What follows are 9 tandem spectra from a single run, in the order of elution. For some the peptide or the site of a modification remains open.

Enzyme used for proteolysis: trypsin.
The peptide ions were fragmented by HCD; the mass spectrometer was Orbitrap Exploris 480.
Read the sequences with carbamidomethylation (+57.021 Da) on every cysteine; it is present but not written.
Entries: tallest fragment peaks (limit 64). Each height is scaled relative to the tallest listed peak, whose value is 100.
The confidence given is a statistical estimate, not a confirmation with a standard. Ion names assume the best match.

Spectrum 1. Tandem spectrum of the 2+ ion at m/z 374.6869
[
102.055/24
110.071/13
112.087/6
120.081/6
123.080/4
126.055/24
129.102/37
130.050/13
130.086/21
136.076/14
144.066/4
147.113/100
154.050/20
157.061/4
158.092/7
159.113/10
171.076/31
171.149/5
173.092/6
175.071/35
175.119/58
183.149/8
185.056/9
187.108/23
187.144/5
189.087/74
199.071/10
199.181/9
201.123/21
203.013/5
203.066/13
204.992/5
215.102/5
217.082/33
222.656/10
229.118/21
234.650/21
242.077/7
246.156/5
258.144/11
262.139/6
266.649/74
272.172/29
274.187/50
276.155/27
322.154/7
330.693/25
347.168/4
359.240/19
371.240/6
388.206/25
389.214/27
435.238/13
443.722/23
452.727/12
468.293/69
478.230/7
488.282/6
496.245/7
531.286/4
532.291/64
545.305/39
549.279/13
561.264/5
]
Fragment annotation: -
Match: unknown

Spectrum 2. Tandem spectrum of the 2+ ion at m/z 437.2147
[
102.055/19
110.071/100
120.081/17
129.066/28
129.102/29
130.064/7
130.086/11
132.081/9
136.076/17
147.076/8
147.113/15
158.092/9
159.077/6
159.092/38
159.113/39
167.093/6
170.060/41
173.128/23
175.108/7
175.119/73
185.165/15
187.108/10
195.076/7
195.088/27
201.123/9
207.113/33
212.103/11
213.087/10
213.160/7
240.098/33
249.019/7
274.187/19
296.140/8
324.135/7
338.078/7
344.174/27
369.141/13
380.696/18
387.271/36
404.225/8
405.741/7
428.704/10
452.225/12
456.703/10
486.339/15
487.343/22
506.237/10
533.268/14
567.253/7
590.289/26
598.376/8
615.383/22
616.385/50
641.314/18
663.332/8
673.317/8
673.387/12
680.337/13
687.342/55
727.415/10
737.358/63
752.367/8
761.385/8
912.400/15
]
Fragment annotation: 175.119 is y(1); 404.225 is y(3); 533.268 is y(4); 590.289 is y(5); 687.342 is y(6); 344.174 is y(6)^2; 158.092 is y(1)-NH3; 428.704 is p-NH3^2; 102.055 is imm E; 159.092 is imm W
Match: WPGETQR, 90%
Modified residues: none; Precursor mass error: +0.9 ppm; Bond coverage: 5 of 6; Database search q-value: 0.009; Residues whose order the peaks leave open: T5-Q6

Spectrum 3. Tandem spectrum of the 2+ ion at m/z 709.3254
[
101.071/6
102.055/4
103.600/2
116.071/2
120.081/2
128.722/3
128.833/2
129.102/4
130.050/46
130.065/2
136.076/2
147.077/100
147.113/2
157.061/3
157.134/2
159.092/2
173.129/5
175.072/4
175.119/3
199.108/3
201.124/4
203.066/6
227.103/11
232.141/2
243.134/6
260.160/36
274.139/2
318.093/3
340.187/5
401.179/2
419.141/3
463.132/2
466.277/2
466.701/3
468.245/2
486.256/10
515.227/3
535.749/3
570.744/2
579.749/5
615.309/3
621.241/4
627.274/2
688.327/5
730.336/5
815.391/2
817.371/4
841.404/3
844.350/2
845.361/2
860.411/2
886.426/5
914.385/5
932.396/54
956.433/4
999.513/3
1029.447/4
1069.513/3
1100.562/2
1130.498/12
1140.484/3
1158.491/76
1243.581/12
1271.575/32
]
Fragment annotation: -
Match: no confident match

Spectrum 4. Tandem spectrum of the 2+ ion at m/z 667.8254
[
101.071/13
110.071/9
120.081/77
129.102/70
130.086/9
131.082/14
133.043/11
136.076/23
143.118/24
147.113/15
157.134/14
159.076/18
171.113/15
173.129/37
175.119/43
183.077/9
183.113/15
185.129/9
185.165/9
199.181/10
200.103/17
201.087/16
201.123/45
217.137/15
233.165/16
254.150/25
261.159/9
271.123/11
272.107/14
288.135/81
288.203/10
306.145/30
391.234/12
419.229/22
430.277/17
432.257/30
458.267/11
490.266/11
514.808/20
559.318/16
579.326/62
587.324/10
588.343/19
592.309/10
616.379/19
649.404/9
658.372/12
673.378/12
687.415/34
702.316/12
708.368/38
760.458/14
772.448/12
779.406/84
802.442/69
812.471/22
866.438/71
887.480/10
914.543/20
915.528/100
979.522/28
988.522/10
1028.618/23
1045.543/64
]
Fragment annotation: -
Match: none found

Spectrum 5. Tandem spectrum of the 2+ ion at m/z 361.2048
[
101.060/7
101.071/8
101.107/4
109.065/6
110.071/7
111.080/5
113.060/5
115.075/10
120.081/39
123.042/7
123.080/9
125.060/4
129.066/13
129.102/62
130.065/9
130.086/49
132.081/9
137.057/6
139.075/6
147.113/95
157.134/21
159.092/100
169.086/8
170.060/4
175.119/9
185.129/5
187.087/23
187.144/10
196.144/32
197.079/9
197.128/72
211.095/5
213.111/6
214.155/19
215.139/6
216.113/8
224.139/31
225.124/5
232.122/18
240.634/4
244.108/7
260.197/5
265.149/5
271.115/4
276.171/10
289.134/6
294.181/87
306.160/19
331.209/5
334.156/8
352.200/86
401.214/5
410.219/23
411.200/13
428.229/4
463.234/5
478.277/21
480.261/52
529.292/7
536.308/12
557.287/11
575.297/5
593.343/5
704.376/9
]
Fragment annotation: -
Match: no confident match

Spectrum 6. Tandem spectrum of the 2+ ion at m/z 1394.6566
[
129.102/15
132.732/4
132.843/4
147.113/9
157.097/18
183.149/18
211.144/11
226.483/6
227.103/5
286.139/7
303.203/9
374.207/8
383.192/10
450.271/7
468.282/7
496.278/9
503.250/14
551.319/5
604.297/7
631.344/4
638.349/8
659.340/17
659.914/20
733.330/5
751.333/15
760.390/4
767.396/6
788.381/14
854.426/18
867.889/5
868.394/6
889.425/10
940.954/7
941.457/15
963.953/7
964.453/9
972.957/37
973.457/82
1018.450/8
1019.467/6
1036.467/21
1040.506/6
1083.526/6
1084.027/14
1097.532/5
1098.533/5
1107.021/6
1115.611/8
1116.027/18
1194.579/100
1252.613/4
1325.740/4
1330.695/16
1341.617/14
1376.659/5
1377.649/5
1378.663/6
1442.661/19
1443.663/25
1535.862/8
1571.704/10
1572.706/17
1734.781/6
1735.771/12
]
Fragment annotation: -
Match: not identified

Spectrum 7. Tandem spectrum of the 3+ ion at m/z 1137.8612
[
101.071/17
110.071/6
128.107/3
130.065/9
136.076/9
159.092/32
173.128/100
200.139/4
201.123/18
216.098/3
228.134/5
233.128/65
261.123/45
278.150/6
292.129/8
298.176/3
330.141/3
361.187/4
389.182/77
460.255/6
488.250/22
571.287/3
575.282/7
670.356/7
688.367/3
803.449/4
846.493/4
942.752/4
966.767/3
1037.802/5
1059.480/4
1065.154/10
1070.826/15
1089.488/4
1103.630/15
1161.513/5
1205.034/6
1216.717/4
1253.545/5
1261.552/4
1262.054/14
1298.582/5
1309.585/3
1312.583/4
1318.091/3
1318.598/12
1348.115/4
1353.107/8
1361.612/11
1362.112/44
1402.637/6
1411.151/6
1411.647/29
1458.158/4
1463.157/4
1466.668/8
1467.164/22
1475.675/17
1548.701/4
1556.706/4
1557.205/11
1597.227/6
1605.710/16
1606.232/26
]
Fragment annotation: -
Match: none found

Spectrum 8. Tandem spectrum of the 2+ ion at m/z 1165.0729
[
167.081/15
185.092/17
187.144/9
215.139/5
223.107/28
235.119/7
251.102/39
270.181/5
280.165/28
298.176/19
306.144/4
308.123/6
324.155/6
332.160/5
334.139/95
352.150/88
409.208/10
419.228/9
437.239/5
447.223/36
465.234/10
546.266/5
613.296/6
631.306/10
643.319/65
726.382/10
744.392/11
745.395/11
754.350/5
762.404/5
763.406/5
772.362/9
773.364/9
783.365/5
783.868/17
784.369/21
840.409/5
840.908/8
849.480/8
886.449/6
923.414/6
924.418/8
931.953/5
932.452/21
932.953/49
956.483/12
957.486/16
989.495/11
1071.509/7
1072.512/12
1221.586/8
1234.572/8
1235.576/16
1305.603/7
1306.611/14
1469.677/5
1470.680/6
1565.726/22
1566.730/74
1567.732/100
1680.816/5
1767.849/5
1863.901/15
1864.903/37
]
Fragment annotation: -
Match: unassigned
A peptide near this m/z would explain some peaks: SYTLPSLPYAYDALEPHFDK [z=2] - 251.102 is b(2); 352.150 is b(3); 409.208 is y(3); 465.234 is b(4); 546.266 is y(4); 643.319 is y(5); 762.404 is b(7); 772.362 is y(6); 956.483 is y(8); 1071.509 is y(9); 1234.572 is y(10); 1305.603 is y(11); 1565.726 is y(13)

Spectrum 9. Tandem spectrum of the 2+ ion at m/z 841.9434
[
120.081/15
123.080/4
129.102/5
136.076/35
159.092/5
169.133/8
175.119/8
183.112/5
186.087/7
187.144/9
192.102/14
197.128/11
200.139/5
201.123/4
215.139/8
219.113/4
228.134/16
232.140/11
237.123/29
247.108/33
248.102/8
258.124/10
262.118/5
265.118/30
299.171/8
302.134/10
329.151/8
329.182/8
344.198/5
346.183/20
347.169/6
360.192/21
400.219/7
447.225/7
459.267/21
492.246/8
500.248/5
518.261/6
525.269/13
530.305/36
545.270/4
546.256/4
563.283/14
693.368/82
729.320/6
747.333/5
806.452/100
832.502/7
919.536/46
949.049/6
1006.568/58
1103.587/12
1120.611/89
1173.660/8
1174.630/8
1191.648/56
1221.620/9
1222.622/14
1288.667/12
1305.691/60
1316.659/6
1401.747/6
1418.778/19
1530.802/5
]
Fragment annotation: -
Match: none found